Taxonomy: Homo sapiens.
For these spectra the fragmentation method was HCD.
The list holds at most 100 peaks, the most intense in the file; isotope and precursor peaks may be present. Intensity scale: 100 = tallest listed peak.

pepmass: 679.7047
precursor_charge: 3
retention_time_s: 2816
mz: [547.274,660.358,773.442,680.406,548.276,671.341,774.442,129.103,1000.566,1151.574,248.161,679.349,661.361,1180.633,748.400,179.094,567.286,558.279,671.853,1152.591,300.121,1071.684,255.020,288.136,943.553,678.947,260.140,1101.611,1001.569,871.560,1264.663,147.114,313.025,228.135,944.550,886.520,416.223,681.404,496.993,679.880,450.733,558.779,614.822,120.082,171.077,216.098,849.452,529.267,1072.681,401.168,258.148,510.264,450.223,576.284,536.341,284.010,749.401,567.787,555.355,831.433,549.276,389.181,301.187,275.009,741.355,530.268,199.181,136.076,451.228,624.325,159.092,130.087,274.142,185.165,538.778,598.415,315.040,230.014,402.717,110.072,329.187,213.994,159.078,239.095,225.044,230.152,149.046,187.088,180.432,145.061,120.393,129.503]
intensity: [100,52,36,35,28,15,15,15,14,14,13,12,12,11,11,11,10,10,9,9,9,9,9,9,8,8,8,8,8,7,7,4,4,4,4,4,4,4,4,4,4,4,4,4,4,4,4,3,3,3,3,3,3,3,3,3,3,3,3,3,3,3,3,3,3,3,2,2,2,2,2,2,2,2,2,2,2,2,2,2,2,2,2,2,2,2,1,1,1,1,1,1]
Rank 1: KTRTFNTSTGGLLLPSDTK
How sure: secure
PTMs: none
Calculated mass: 2036.0902 Da
Precursor error: +1.0 ppm
Explained intensity: 63%
Residues the ladder does not order: K1-T2, R3-N6, S16-D17
Assigned peaks:
y1	147.114
y2	248.161
y4	450.223
y5	547.274
y5++	274.142
y6	660.358
y7	773.442
y8	886.520
y9	943.553
y10	1000.566
y11	1101.611
b2	230.152
b6	748.400
b7	849.452
b11	1151.574
b11++	576.284
b12	1264.663
y1-H2O	129.103
y1-NH3	130.087
y5-H2O	529.267
b7-H2O	831.433
b7-H2O++	416.223
b9-H2O++	510.264
b10-H2O++	538.778
b11-H2O++	567.286
b12-NH3++	624.325
internal TG	159.078
internal NT	216.098
internal GGL	228.135
internal PSD	300.121
internal PSDT	401.168
imm(F)	120.082
y5-H2O iso1	530.268
y5 iso1	548.276
y5 iso2	549.276
b11-H2O++ iso1	567.787
y6 iso1	661.361
b6 iso1	749.401
y7 iso1	774.442
y9 iso1	944.550
y10 iso1	1001.569